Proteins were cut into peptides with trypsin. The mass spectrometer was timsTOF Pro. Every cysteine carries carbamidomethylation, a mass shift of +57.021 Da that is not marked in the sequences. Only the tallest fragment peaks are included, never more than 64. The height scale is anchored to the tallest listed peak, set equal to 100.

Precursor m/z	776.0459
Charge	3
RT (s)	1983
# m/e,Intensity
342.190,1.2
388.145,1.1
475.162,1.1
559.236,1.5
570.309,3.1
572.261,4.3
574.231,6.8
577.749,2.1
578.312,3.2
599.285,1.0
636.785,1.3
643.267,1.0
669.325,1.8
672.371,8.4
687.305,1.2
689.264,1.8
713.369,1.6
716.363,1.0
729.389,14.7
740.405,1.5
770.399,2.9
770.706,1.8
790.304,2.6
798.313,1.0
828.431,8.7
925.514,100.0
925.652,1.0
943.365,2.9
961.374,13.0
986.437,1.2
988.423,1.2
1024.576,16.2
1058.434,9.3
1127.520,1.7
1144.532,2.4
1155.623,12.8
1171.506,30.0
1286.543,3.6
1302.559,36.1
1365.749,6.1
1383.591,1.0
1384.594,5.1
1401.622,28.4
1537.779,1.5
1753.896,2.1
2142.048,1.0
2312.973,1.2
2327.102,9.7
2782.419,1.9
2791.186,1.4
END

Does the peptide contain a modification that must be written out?
No modifications to list.

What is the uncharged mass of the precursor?
From (m/z − 1.00728) × 3 we get 2325.116 Da.

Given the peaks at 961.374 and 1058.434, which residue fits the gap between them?
Measured gap 97.060 versus residue mass 97.053: a match to proline (P).

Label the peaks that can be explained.
672.37: y6, 729.39: y7 +G, 925.51: y9 +PV, 1024.58: y10 +V, 1155.62: y11 +M, 578.31: y11²⁺, 1365.75: y13 +PI, 740.41: y14²⁺ +N, 475.16: b4, 574.23: b5 +V, 689.26: b6 +D, 790.30: b7 +T, 961.37: b9 +GN, 1058.43: b10 +P, 1171.51: b11 +I, 1302.56: b12 +M, 1401.62: b13 +V, 943.37: b9-H2O, 1383.59: b13-H2O, 1384.59: b13-NH3, 388.15: internal DTGN

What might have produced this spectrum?
GQECVDTGNPIMVPVGPETLGR
Chance of being right: 0.99
Alternatives: n/a

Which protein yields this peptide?
ATP synthase subunit beta (AM587_10013144, W2GK80), residues 90 to 111.

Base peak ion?
At m/z 925.514: y9, corresponding to the last 9 residues (PVGPETLGR), charge 1+.

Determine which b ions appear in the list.
b4, b5, b6, b7, b9, b10, b11, b12 and b13.